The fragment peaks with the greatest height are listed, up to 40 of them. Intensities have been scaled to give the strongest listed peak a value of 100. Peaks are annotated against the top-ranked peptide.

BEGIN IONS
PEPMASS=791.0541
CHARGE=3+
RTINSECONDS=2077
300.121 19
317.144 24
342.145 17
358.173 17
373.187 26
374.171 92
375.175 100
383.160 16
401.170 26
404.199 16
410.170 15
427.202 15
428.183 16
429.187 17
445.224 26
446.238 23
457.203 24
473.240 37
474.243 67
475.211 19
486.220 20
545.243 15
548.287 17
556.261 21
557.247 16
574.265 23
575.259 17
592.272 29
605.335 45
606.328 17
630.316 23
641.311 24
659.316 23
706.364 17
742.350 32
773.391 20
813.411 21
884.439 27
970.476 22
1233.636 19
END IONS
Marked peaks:
mz,ion
641.311,y5
742.350,y6 +T
813.411,y7 +A
884.439,y8 +A
970.476,b8
ID: DLNTFLHEPFSSVAATC(cam)QTPK(+8) (confidence 0.65); alternatively something else (confidence 0.35)

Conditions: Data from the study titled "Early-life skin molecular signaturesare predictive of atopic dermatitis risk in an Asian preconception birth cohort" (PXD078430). The analysed material came from Homo sapiens. Sample conditions: material: skin tape strip (antecubital fossa); time: month 3. Protease for the digest: trypsin. Mass spectrometer Orbitrap Eclipse, fragmentation HCD.